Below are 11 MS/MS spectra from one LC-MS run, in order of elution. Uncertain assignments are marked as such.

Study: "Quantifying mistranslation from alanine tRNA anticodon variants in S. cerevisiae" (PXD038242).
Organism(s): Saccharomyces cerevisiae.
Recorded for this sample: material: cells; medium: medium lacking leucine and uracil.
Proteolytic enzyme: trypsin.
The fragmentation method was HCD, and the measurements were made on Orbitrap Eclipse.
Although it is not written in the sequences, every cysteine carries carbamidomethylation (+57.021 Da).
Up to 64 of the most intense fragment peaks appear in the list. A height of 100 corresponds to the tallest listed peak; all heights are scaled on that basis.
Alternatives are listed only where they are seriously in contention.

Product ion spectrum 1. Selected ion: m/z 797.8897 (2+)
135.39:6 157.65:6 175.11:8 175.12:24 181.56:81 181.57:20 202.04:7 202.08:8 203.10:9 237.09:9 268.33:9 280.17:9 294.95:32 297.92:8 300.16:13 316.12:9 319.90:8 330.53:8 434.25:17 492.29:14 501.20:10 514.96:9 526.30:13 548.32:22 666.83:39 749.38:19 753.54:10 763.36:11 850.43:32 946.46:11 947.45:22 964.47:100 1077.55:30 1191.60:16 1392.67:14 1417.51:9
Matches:
* TTSNNINTSTK(+42.01)TDR (99%)
Share of listed intensity explained: 46%
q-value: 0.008
Species: Saccharomyces cerevisiae
Measured neutral mass: 1593.765 Da
Peaks accounted for:
135.39 6 none
157.65 6 none
175.11 8 a2
175.12 24 y1
181.56 81 none
181.57 20 none
202.04 7 none
202.08 8 internal-SN
203.10 9 b2
237.09 9 none
268.33 9 none
280.17 9 none
294.95 32 none
297.92 8 none
300.16 13 none
316.12 9 internal-SNN
319.90 8 none
330.53 8 none
434.25 17 none
492.29 14 none
501.20 10 b5-NH3
514.96 9 none
526.30 13 none
548.32 22 none
666.83 39 none
749.38 19 y6
753.54 10 none
763.36 11 none
850.43 32 y7
946.46 11 y8-H2O
947.45 22 y8-NH3
964.47 100 y8
1077.55 30 y9
1191.60 16 y10
1392.67 14 y12
1417.51 9 none

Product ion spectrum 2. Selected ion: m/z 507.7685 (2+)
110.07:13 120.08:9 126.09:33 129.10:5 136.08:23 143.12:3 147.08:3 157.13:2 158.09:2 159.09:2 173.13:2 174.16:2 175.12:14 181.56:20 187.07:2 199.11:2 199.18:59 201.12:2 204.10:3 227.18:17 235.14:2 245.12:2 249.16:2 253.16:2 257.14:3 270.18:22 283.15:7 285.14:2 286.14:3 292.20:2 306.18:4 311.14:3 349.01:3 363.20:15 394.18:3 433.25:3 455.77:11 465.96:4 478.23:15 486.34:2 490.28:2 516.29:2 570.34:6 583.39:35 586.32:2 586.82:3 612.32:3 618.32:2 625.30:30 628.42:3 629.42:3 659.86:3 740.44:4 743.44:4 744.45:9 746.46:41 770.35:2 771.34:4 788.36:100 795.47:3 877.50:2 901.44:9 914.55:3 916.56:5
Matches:
* LIYFDTSR (98%)
Share of listed intensity explained: 51%
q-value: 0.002
Species: Saccharomyces cerevisiae
Measured neutral mass: 1013.522 Da
Peaks accounted for:
110.07 13 none
120.08 9 immonium F
126.09 33 none
129.10 5 none
136.08 23 immonium Y
143.12 3 none
147.08 3 none
157.13 2 none
158.09 2 y1-NH3
159.09 2 none
173.13 2 none
174.16 2 none
175.12 14 y1
181.56 20 none
187.07 2 none
199.11 2 none
199.18 59 a2
201.12 2 none
204.10 3 none
227.18 17 b2
235.14 2 none
245.12 2 y2-NH3
249.16 2 none
253.16 2 none
257.14 3 none
270.18 22 none
283.15 7 internal-YF-CO
285.14 2 none
286.14 3 none
292.20 2 none
306.18 4 none
311.14 3 internal-YF
349.01 3 none
363.20 15 y3
394.18 3 none
433.25 3 none
455.77 11 none
465.96 4 none
478.23 15 y4
486.34 2 none
490.28 2 none
516.29 2 none
570.34 6 none
583.39 35 none
586.32 2 none
586.82 3 none
612.32 3 none
618.32 2 none
625.30 30 y5
628.42 3 none
629.42 3 none
659.86 3 none
740.44 4 none
743.44 4 none
744.45 9 none
746.46 41 none
770.35 2 y6-H2O
771.34 4 y6-NH3
788.36 100 y6
795.47 3 none
877.50 2 none
901.44 9 y7
914.55 3 none
916.56 5 none

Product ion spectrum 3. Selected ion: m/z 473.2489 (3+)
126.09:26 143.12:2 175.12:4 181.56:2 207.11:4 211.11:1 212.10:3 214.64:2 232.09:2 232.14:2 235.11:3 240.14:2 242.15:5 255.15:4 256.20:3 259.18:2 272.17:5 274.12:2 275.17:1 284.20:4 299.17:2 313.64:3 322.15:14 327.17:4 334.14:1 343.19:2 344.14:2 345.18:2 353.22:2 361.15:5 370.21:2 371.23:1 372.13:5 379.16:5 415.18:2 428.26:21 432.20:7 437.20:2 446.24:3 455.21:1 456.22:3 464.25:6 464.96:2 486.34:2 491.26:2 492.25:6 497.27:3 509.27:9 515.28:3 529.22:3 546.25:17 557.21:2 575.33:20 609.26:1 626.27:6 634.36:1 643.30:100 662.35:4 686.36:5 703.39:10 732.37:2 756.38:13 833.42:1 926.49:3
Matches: unidentified
Measured neutral mass: 1416.725 Da

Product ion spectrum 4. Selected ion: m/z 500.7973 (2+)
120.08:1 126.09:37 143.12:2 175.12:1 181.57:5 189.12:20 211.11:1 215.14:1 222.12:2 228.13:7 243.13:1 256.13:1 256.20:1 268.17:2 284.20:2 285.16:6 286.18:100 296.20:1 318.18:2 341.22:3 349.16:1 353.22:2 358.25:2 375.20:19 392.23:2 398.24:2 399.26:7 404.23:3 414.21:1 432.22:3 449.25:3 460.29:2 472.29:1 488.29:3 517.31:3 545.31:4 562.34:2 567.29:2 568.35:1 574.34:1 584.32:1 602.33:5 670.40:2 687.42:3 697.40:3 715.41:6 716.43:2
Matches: none found
Measured neutral mass: 999.580 Da

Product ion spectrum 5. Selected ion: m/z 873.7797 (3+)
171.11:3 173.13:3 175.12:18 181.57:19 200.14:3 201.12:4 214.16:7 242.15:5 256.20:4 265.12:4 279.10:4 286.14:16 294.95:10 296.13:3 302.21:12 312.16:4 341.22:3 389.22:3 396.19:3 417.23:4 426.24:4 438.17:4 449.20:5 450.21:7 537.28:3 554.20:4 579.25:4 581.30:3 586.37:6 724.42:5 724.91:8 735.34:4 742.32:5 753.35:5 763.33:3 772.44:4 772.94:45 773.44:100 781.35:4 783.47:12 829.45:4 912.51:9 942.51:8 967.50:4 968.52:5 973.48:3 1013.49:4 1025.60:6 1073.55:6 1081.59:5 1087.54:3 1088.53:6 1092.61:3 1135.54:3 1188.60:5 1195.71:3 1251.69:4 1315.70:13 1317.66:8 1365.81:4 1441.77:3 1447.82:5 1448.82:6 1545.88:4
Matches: none found
Measured neutral mass: 2618.317 Da

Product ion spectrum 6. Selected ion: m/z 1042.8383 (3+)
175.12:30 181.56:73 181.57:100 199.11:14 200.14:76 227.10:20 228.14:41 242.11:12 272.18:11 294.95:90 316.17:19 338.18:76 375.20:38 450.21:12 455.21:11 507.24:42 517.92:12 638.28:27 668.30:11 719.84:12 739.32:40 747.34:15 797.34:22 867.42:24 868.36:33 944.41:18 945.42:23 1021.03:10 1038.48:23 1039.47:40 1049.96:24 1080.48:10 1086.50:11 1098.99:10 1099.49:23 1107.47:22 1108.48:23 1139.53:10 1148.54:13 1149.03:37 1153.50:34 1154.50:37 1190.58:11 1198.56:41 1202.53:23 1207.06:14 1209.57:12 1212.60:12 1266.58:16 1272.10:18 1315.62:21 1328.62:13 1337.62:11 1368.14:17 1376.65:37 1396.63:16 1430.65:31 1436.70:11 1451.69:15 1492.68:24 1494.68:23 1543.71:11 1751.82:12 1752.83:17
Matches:
* NLFPGSVFNNK(+42.01)DHAIDLYGDSVEVDYR (90%)
Share of listed intensity explained: 30%
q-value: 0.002
Species: Saccharomyces cerevisiae
Measured neutral mass: 3125.493 Da
Peaks accounted for:
175.12 30 y1
181.56 73 none
181.57 100 none
199.11 14 none
200.14 76 a2
227.10 20 none
228.14 41 b2
242.11 12 internal-PGS
272.18 11 none
294.95 90 none
316.17 19 none
338.18 76 y2
375.20 38 b3
450.21 12 none
455.21 11 none
507.24 42 none
517.92 12 none
638.28 27 none
668.30 11 none
719.84 12 none
739.32 40 none
747.34 15 none
797.34 22 none
867.42 24 y7
868.36 33 none
944.41 18 none
945.42 23 none
1021.03 10 none
1038.48 23 none
1039.47 40 y9
1049.96 24 none
1080.48 10 none
1086.50 11 none
1098.99 10 none
1099.49 23 none
1107.47 22 none
1108.48 23 none
1139.53 10 none
1148.54 13 none
1149.03 37 none
1153.50 34 none
1154.50 37 none
1190.58 11 none
1198.56 41 none
1202.53 23 y10
1207.06 14 none
1209.57 12 none
1212.60 12 none
1266.58 16 none
1272.10 18 none
1315.62 21 y11
1328.62 13 none
1337.62 11 none
1368.14 17 y24-NH3²⁺
1376.65 37 y24²⁺
1396.63 16 none
1430.65 31 y12
1436.70 11 none
1451.69 15 none
1492.68 24 none
1494.68 23 none
1543.71 11 none
1751.82 12 y15
1752.83 17 y15+i

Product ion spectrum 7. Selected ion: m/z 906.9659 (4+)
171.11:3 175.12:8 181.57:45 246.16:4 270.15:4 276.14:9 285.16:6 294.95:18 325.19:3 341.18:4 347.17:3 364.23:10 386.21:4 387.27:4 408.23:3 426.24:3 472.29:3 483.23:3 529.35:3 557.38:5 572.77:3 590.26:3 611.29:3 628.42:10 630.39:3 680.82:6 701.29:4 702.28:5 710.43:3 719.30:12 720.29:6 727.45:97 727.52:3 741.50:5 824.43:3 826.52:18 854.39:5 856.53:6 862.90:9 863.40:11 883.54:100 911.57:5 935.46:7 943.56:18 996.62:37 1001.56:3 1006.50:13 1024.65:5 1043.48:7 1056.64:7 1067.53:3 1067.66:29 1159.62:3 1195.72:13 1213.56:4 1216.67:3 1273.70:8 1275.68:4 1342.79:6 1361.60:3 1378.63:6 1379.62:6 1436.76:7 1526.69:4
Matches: no confident match
Measured neutral mass: 3623.834 Da

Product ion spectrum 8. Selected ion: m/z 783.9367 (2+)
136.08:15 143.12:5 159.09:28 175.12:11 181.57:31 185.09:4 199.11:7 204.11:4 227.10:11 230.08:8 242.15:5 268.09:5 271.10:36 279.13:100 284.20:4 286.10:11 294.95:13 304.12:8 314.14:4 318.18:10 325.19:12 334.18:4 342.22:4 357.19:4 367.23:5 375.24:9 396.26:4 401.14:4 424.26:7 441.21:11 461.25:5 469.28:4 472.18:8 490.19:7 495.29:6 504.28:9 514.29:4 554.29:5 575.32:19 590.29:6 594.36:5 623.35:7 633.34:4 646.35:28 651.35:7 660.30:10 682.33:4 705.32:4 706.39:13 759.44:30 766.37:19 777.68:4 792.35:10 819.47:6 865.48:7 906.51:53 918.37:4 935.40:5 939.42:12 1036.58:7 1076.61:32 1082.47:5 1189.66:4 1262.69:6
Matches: no reliable match
Measured neutral mass: 1565.859 Da

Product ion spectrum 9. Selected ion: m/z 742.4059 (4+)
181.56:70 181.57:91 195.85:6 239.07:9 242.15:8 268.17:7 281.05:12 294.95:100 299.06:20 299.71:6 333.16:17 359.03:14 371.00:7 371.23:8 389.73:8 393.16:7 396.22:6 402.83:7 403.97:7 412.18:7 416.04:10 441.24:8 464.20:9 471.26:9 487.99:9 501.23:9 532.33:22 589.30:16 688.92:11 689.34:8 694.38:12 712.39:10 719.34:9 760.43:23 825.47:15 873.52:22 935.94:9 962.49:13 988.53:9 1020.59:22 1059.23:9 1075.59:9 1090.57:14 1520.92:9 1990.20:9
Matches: no reliable match
Measured neutral mass: 2965.594 Da
A peptide near this m/z would explain some peaks: AFNMFILDPIFR (2+, m/z 742.40): b3 333.16, b4 464.20, y4 532.33, y6 760.43, y7 873.52, y8 1020.59

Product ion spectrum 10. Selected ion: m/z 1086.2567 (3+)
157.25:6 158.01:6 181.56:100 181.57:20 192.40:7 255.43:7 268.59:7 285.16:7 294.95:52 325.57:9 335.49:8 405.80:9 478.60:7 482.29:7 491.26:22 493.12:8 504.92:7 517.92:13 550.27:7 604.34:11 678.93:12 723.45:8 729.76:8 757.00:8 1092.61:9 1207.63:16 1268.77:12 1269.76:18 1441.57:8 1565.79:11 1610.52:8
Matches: unidentified
Measured neutral mass: 3255.748 Da

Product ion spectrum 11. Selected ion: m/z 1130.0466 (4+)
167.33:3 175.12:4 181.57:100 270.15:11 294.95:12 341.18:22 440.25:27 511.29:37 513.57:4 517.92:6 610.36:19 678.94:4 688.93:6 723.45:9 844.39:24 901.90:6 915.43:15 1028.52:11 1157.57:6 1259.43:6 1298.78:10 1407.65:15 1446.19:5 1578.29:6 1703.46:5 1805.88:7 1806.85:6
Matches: unassigned
Measured neutral mass: 4516.157 Da